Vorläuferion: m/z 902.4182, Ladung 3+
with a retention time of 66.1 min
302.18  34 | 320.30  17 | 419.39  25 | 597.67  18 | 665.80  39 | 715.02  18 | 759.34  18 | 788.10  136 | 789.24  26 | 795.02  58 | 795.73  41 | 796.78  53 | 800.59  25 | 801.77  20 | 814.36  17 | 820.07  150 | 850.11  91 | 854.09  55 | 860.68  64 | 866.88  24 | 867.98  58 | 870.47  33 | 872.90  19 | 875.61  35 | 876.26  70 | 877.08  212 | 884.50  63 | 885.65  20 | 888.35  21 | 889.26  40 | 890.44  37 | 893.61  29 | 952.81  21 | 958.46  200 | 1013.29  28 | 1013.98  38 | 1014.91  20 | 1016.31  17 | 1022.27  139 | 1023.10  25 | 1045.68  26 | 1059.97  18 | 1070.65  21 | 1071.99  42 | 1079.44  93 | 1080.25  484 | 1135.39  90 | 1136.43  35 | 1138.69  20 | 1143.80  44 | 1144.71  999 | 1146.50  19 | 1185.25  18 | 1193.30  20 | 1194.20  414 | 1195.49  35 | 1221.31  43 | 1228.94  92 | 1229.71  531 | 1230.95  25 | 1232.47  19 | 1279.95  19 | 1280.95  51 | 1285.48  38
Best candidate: FTAVEDQYYC(cam)VDC(cam)YK(cam)NFVAKK
Est. probability: 0.15
Other possibilities: FTAVEDQYYC(cam)VDC(cam)YKNFVAK(cam)K 0.15; FTAVEDQYYC(cam)VD(cam)C(cam)YKNFVAKK 0.05
Neutral mass: 2704.233 Da
Marked peaks under the best match: 302.18 = b3-H2O, 419.39 = b4, 795.02 = y12 2+, 820.07 = y19 3+, 1022.27 = y15 2+, 1079.44 = y16 2+, 1135.39 = y17-H2O 2+ or y17-NH3 2+, 1228.94 = y19 2+

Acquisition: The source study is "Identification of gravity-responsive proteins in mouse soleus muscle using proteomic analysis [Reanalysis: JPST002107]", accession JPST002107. The material is from Mus musculus. Proteins were digested with trypsin. Which instrument and fragmentation? LTQ Orbitrap Elite and CID. Fragment tolerance: 0.5 m/z.